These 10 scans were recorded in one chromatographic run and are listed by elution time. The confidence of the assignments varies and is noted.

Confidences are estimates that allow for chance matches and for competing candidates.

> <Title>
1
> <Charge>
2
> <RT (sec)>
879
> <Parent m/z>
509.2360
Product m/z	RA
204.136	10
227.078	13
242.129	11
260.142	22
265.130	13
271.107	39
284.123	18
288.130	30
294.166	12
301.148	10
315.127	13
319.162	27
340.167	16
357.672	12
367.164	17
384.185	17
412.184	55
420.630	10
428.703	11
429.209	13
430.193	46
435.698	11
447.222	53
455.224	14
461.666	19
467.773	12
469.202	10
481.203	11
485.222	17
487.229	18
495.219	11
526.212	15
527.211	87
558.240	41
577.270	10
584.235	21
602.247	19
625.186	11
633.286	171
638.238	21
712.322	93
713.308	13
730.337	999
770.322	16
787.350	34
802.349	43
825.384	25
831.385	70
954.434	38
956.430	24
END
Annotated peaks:
| m/z | ion |
|---|---|
| 204.136 | y2+ |
| 319.162 | y3+ |
| 447.222 | y4+ |
| 633.286 | y6+ |
| 730.337 | y7+ |
| 831.385 | y8+ |
| 429.209 | y4-H2O+ |
| 430.193 | y4-NH3+ |
| 712.322 | y7-H2O+ |
| 713.308 | y7-NH3+ |
| 260.142 | a2+ |
| 284.123 | int. PGE |
| 412.184 | int. PGEQ |
| 527.211 | int. PGEQN(deam) |
| 584.235 | int. PGEQN(deam)G |
Best match: WTPGEQN(deam)GK
Confidence: secure
Calculated monoisotopic mass: 1016.4563 Da; Backbone bonds with an ion: 6 of 8; Precursor neutral mass: 1016.457 Da; Stretches of unproven order: G4-E5, G8-K9

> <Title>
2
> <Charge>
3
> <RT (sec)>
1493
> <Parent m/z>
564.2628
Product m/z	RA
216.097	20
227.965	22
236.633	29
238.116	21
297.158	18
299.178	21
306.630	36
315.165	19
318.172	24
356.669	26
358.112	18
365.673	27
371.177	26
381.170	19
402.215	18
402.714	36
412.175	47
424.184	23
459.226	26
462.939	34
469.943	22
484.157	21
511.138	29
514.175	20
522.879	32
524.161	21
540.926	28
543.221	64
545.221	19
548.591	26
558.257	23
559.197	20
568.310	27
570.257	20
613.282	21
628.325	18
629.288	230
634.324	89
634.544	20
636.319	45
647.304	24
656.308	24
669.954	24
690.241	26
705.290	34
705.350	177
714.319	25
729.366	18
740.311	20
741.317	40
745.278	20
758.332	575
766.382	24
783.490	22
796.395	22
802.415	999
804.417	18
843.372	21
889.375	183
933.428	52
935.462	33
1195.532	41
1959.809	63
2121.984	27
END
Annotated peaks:
| m/z | ion |
|---|---|
| 634.324 | y5+ |
| 705.350 | y6+ |
| 802.415 | y7+ |
| 315.165 | b3+ |
| 629.288 | b6+ |
| 758.332 | b7+ |
| 889.375 | b8+ |
| 297.158 | b3-H2O+ |
| 306.630 | b6-NH3++ |
| 740.311 | b7-H2O+ |
| 558.257 | parent-H2O+++ |
| 543.221 | int. PANEM |
| 656.308 | int. PANEML |
Best match: KAN(deam)GQEEMPANEMLK
Confidence: probable
Calculated monoisotopic mass: 1689.7702 Da; Backbone bonds with an ion: 6 of 14; Precursor neutral mass: 1689.767 Da; Stretches of unproven order: K1-N3, G4-E6, N11-K15

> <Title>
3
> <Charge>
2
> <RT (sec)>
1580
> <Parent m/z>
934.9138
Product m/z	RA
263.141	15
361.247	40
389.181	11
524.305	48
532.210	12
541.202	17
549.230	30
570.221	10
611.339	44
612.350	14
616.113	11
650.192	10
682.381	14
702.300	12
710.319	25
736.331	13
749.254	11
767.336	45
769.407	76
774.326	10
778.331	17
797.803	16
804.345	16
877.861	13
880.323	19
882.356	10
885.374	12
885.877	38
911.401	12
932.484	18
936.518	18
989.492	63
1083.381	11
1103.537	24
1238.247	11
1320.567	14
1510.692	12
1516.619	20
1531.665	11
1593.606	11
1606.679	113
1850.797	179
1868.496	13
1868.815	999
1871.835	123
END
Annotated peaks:
| m/z | ion |
|---|---|
| 361.247 | y3+ |
| 524.305 | y4+ |
| 611.339 | y5+ |
| 682.381 | y6+ |
| 769.407 | y7+ |
| 989.492 | y9+ |
| 1103.537 | y10+ |
| 1606.679 | y15+ |
| 885.374 | y16++ |
| 263.141 | b2+ |
| 549.230 | b5+ |
| 880.323 | b8+ |
| 749.254 | b7-NH3+ |
| 1083.381 | b10-NH3+ |
| 1868.815 | parent+ |
Best match: VYGNN(deam)GC(cam)NGYSASYTLK
Confidence: probable
Could also be: VYGN(deam)NGC(cam)NGYSASYTLK (outside chance)
Calculated monoisotopic mass: 1867.8047 Da; Backbone bonds with an ion: 10 of 16; From protein: Heat shock protein HslJ (SAMN05444388_103260, A0A1M5KY07); Precursor neutral mass: 1867.813 Da; Stretches of unproven order: G3-N5, G6-C7, G9-Y10, T15-K17

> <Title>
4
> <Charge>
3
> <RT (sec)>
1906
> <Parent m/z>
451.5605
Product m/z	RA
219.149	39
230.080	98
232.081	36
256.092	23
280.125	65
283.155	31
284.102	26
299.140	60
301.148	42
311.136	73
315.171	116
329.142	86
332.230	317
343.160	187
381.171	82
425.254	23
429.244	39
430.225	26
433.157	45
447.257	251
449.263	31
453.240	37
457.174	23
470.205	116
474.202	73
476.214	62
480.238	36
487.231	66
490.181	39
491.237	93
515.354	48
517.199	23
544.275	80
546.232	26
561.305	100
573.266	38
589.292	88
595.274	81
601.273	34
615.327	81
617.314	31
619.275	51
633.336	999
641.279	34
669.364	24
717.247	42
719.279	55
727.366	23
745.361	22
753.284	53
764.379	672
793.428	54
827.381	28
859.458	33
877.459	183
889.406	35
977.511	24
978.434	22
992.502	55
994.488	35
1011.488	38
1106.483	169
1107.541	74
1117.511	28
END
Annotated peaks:
| m/z | ion |
|---|---|
| 332.230 | y3+ |
| 447.257 | y4+ |
| 633.336 | y5+ |
| 764.379 | y6+ |
| 877.459 | y7+ |
| 476.214 | b4+ |
| 589.292 | b5+ |
| 429.244 | y4-H2O+ |
| 430.225 | y4-NH3+ |
| 615.327 | y5-H2O+ |
| 859.458 | y7-H2O+ |
| 595.274 | b10-NH3++ |
| 219.149 | a2+ |
| 561.305 | a5+ |
| 343.160 | int. NN(deam)L |
| 433.157 | int. MWD |
| 474.202 | int. NN(deam)LM |
| 487.231 | int. WDGK |
Best match: FVNN(deam)LMWDGKK
Confidence: favoured
Could also be: FVN(deam)NLMWDGKK (outside chance)
From protein: Small ribosomal subunit protein uS7 (rpsG, A5FMY4); Precursor neutral mass: 1351.660 Da

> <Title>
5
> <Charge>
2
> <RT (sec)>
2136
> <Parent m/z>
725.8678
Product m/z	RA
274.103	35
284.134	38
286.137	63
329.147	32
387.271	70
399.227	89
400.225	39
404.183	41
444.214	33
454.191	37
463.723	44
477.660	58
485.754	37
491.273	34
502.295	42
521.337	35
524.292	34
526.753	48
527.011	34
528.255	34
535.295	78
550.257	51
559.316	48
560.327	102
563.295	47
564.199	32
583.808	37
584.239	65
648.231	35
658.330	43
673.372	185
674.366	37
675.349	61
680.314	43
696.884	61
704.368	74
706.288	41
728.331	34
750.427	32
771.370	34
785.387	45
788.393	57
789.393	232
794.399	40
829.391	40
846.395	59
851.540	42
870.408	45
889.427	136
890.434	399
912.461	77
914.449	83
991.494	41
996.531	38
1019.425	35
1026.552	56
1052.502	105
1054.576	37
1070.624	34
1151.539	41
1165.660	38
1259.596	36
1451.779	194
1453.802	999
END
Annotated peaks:
| m/z | ion |
|---|---|
| 387.271 | y3+ |
| 502.295 | y4+ |
| 673.372 | y6+ |
| 788.393 | y7+ |
| 889.427 | y8+ |
| 1052.502 | y9+ |
| 526.753 | y9++ |
| 286.137 | b3+ |
| 399.227 | b4+ |
| 771.370 | y7-NH3+ |
| 1259.596 | b12-NH3+ |
Best match: GDLLYTN(deam)GNDVIR
Confidence: secure
Calculated monoisotopic mass: 1449.7100 Da; Backbone bonds with an ion: 7 of 12; From protein: DNA segregation ATPase FtsK/SpoIIIE, S-DNA-T family (SAMN05444388_106152, A0A1M5Q2U8); Precursor neutral mass: 1449.721 Da; Stretches of unproven order: G1-L3, G8-N9, V11-R13

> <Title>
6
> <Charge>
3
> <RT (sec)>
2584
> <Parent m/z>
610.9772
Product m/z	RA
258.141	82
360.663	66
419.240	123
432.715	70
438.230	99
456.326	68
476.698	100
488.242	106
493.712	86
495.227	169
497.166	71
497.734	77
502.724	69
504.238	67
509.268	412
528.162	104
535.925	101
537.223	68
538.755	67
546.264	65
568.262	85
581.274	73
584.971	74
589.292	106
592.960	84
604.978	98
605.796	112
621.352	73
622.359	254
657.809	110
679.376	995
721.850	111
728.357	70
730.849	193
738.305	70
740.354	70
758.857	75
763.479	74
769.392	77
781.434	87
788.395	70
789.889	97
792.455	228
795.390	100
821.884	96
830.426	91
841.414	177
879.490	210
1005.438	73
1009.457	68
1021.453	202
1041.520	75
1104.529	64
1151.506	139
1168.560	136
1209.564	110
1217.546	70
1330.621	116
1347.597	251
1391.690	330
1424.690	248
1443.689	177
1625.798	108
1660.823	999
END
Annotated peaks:
| m/z | ion |
|---|---|
| 438.230 | y3+ |
| 509.268 | y4+ |
| 622.359 | y5+ |
| 679.376 | y6+ |
| 792.455 | y7+ |
| 879.490 | y8+ |
| 1347.597 | y12+ |
| 730.849 | y13++ |
| 1660.823 | y15+ |
| 258.141 | b3+ |
| 1209.564 | b12+ |
| 1443.689 | y13-NH3+ |
| 721.850 | y13-H2O++ |
| 1021.453 | b10-H2O+ |
| 604.978 | parent-H2O+++ |
Best match: GISILNDQSSLGLAQYK + an aluminium ion in place of three protons (+23.958 Da) (site open)
Confidence: probable
Precursor neutral mass: 1829.910 Da

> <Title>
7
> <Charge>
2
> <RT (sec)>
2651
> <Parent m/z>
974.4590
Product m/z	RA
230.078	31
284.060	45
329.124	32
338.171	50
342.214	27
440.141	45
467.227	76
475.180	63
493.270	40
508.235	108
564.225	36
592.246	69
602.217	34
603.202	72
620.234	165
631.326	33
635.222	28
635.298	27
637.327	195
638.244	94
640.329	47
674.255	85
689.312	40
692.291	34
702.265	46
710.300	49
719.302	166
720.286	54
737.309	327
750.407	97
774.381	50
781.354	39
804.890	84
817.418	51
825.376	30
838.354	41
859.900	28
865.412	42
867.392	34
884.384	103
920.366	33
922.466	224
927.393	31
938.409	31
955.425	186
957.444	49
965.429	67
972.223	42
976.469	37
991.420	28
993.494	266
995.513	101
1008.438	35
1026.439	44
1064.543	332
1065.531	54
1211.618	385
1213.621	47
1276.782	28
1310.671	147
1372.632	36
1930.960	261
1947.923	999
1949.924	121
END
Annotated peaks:
| m/z | ion |
|---|---|
| 467.227 | y3+ |
| 637.327 | y5+ |
| 750.407 | y6+ |
| 922.466 | y8+ |
| 993.494 | y9+ |
| 1064.543 | y10+ |
| 1211.618 | y11+ |
| 1310.671 | y12+ |
| 230.078 | b2+ |
| 475.180 | b5+ |
| 638.244 | b6+ |
| 737.309 | b7+ |
| 884.384 | b8+ |
| 955.425 | b9+ |
| 1026.439 | b10+ |
| 976.469 | y9-NH3+ |
| 620.234 | b6-H2O+ |
| 719.302 | b7-H2O+ |
| 720.286 | b7-NH3+ |
| 1008.438 | b10-H2O+ |
| 1947.923 | parent+ |
Best match: NDSGTYVFAAGDIGIEYR
Confidence: secure
Calculated monoisotopic mass: 1946.9010 Da; Backbone bonds with an ion: 10 of 17; Precursor neutral mass: 1946.903 Da; Specificity: one end was not made by the enzyme; Stretches of unproven order: N1-D2, S3-T5, G11-D12, G14-I15, E16-R18

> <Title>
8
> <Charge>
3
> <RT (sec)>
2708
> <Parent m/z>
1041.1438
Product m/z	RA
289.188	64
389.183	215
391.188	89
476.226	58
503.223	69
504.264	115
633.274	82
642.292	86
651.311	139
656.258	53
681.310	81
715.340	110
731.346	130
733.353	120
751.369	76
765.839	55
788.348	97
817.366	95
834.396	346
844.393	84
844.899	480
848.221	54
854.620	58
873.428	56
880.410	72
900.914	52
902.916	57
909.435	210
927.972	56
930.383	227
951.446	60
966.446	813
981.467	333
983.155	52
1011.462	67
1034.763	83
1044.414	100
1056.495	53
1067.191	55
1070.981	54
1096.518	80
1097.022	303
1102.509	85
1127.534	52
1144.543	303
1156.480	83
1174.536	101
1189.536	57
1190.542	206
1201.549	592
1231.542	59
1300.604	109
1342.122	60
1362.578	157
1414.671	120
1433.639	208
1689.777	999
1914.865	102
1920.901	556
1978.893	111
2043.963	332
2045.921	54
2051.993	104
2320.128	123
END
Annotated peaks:
| m/z | ion |
|---|---|
| 289.188 | y3+ |
| 733.353 | y7+ |
| 834.396 | y8+ |
| 981.467 | y9+ |
| 1144.543 | y10+ |
| 1201.549 | y11+ |
| 1300.604 | y12+ |
| 844.899 | y15++ |
| 880.410 | y16++ |
| 966.446 | y18++ |
| 1096.518 | y20++ |
| 2320.128 | y21+ |
| 930.383 | b8+ |
| 1190.542 | b10+ |
| 1362.578 | b12+ |
| 1433.639 | b13+ |
| 1920.901 | b17+ |
| 715.340 | y7-H2O+ |
| 817.366 | y8-NH3+ |
| 642.292 | y12-NH3++ |
| 1914.865 | y18-NH3+ |
| 389.183 | int. PYQ |
Best match: YFESSSTQFIN(deam)GAPYQVGYFTNDSQAAK
Confidence: favoured
Precursor neutral mass: 3120.410 Da

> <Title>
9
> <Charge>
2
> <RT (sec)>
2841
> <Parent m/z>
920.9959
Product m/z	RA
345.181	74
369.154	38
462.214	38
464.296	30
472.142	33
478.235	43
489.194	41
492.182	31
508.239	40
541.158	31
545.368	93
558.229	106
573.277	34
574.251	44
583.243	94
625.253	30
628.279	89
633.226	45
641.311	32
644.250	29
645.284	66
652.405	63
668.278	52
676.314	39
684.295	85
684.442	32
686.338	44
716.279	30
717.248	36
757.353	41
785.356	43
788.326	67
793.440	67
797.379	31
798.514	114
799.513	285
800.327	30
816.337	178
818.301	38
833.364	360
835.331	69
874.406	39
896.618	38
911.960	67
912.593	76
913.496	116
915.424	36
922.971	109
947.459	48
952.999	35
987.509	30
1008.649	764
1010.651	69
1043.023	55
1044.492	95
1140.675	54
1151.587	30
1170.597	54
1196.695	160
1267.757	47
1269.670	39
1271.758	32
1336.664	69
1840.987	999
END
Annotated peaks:
| m/z | ion |
|---|---|
| 545.368 | y5+ |
| 798.514 | y8+ |
| 1008.649 | y10+ |
| 1196.695 | y12+ |
| 1267.757 | y13+ |
| 345.181 | b4+ |
| 574.251 | b6+ |
| 645.284 | b7+ |
| 833.364 | b9+ |
| 684.442 | y7-NH3+ |
| 684.295 | b8-H2O+ |
| 816.337 | b9-NH3+ |
| 1840.987 | parent+ |
Best match: GTVSDNAGMPLPGVSVLVK
Confidence: probable
Calculated monoisotopic mass: 1839.9764 Da; Backbone bonds with an ion: 6 of 18; Precursor neutral mass: 1839.977 Da; Specificity: one end was not made by the enzyme; Stretches of unproven order: G1-S4, D5-N6, G8-M9, P10-L11, P12-V14, S15-K19

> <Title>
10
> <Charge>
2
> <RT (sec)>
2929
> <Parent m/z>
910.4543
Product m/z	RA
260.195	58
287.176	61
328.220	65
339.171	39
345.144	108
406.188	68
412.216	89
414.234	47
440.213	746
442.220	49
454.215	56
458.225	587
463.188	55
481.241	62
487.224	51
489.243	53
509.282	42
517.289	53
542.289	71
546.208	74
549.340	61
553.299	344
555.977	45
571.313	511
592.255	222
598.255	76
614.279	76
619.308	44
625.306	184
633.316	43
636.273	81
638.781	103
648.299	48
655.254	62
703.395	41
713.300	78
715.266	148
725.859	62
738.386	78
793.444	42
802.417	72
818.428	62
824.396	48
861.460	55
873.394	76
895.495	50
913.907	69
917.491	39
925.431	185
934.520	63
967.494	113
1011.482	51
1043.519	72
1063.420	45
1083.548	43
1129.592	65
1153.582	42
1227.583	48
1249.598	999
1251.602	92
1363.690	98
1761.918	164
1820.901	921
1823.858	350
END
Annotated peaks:
| m/z | ion |
|---|---|
| 406.188 | y3+ |
| 592.255 | y5+ |
| 925.431 | y8+ |
| 1249.598 | y11+ |
| 625.306 | y11++ |
| 738.386 | y13++ |
| 345.144 | b4+ |
| 458.225 | b5+ |
| 571.313 | b6+ |
| 895.495 | b9+ |
| 1129.592 | b11+ |
| 454.215 | y8-H2O++ |
| 440.213 | b5-H2O+ |
| 553.299 | b6-H2O+ |
Best match: N(deam)GATIIPNLYAVGEC(cam)AR
Confidence: probable
Calculated monoisotopic mass: 1818.8934 Da; Backbone bonds with an ion: 7 of 16; From protein: L-aspartate oxidase (SAMN05444388_11231, A0A1M5TTA7); Precursor neutral mass: 1818.894 Da; Stretches of unproven order: N1-T4, P7-L9, Y10-A11, G13-E14, C15-R17

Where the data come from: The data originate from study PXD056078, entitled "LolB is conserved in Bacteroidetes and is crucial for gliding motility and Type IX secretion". The sample was obtained from Flavobacterium johnsoniae. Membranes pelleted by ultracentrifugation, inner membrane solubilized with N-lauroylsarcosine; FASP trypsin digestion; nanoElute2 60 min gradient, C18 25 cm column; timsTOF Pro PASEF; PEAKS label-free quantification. Proteolysis: trypsin. MS/MS acquired on timsTOF Pro.